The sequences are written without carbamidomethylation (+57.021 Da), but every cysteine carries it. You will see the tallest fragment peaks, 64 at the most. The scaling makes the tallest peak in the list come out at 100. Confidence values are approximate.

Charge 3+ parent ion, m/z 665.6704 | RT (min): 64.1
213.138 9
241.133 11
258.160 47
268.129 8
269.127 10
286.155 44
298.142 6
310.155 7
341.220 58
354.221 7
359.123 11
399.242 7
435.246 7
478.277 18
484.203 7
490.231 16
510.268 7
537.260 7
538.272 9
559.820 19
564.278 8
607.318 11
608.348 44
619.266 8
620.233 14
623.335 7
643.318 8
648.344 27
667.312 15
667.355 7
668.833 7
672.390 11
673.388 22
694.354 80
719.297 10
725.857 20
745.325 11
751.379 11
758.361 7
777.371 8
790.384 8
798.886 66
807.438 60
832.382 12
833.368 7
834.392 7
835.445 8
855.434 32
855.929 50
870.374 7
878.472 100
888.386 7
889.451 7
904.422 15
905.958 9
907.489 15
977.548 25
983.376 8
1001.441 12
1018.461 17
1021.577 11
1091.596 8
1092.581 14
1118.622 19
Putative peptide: WVIFNDENVALSEHPPK [99%]
Elemental formula: C92H135N23O27 | Monoisotopic mass: 1993.9898 Da | Mass error: -0.2 ppm | Explained intensity: 60% | Cleavages seen: 10 of 16 | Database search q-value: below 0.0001 | Observed mass: 1993.989 Da | Residues the ladder does not order: W1-V2, F4-E7, P15-K17
What each peak is:
a2: 258.16
b2: 286.16
y3: 341.22
int NDE: 359.12
b3: 399.24
y4: 478.28
int IFND: 490.23
y5: 607.32
b5-NH3: 643.32
y6: 694.35
b6-NH3: 758.36
y14-NH3²⁺: 790.38
y14²⁺: 798.89
y7: 807.44
y15²⁺: 855.43
y15²⁺ isotope: 855.93
y8: 878.47
b7: 904.42
y9: 977.55
b8-NH3: 1001.44
b8: 1018.46
y10: 1091.60

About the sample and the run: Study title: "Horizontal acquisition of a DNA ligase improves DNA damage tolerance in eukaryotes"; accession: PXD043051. The sample originates from Adineta vaga. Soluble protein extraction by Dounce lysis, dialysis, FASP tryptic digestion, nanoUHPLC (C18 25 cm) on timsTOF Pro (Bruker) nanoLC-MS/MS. Experimental condition: material: whole animal soluble protein extract. For digestion, trypsin was used. Measurements were performed with timsTOF Pro as the instrument.